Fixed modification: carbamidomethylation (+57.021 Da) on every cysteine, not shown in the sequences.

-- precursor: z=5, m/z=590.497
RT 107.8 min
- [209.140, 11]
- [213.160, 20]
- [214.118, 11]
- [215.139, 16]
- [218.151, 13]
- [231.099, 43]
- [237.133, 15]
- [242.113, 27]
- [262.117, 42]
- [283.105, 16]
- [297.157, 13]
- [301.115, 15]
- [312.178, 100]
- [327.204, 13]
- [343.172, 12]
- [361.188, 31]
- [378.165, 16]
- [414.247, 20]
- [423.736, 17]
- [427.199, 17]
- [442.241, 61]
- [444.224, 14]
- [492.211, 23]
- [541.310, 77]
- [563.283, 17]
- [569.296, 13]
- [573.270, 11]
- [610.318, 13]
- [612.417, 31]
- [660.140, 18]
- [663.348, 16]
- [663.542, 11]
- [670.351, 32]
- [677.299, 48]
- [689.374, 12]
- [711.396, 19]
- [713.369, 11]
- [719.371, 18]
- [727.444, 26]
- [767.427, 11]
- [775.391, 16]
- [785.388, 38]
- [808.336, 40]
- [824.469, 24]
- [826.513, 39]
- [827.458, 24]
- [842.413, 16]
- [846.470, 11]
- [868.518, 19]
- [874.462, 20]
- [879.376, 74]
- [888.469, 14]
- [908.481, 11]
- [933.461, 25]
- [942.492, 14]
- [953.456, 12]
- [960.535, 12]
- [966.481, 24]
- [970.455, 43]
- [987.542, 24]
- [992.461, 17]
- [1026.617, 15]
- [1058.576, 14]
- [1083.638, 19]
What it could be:
* DRAVVEDGQIVIRPMNYLAMSYDHR (confidence 99%)
PTMs: none | Molecular formula: C127H202N38O39S2 | Calculated mass: 2947.4433 Da | Bond coverage: 11 of 24 | From protein: Dihydrolipoyllysine-residue succinyltransferase component of 2-oxoglutarate dehydrogenase complex (sucB, Q1LLP8) | Residues: 367-391 | Precursor neutral mass: 2947.449 Da | Order taken from the database: D1-A3, D7-Q9, V11-Y17, S21-D23, H24-R25
Labelled peaks:
* 312.18 = y2 +HR
* 677.30 = y5 +SYD
* 808.34 = y6 +M
* 879.38 = y7 +A
* 992.46 = y8 +L
* 933.46 = y15^2
* 343.17 = b3 +DRA
* 442.24 = b4 +V
* 541.31 = b5 +V
* 670.35 = b6 +E
* 970.46 = b9 +DGQ
* 888.47 = b16-H2O^2
* 414.25 = a4
* 213.16 = int. IV
* 301.12 = int. DGQ

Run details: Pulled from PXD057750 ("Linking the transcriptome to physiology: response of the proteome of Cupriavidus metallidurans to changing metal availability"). Sample species: Cupriavidus metallidurans CH34. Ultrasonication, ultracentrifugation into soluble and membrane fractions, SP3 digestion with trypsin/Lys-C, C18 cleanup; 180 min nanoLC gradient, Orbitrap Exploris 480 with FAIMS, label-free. Conditions of this sample: medium: Tris-buffered mineral salt medium with sodium gluconate. The protease used was trypsin. Fragmentation was carried out by HCD, with Orbitrap Exploris 480 as the instrument.